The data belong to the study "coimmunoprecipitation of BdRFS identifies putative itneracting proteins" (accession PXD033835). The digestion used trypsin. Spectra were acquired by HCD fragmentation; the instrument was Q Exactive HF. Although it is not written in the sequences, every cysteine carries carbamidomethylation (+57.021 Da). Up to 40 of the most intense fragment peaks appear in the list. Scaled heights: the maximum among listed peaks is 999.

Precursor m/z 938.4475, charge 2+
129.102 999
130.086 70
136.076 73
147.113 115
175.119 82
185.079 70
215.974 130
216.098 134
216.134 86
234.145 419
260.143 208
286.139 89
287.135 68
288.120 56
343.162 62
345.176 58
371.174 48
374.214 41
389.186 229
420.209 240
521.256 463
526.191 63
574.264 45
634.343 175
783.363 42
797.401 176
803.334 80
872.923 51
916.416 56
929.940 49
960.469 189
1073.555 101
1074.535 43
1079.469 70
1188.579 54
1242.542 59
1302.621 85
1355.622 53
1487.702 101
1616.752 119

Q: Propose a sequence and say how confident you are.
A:
1. MKEGQNDIYYITGESK (secure)

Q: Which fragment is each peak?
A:
y_1-H2O	129.102
y_1-NH3	130.086
Y immonium	136.076
y_1	147.113
y_2-H2O	216.134
y_2	234.145
b_2	260.143
int(TGE)	288.120
int(NDI)	343.162
y_3-H2O	345.176
b_3-H2O	371.174
b_3	389.186
y_4	420.209
y_5	521.256
b_5	574.264
y_6	634.343
y_7	797.401
b_7	803.334
y_15(2+)	872.923
b_8	916.416
y_8	960.469
y_9	1073.555
y_10	1188.579
b_10	1242.542
y_11	1302.621
b_11	1355.622
y_13	1487.702
y_14	1616.752

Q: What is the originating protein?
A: Histidine kinase/HSP90-like ATPase domain-containing protein (LOC100838713, I1I8C1), residues 457 to 472 (not unique: other genes encoding it, 2).

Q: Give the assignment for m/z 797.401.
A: m/z: 797.401 | Ion: y_7 | Description: the last 7 residues (YITGESK), charge 1+

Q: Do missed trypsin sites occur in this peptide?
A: The missed-cleavage count is 1, with no cut after K2.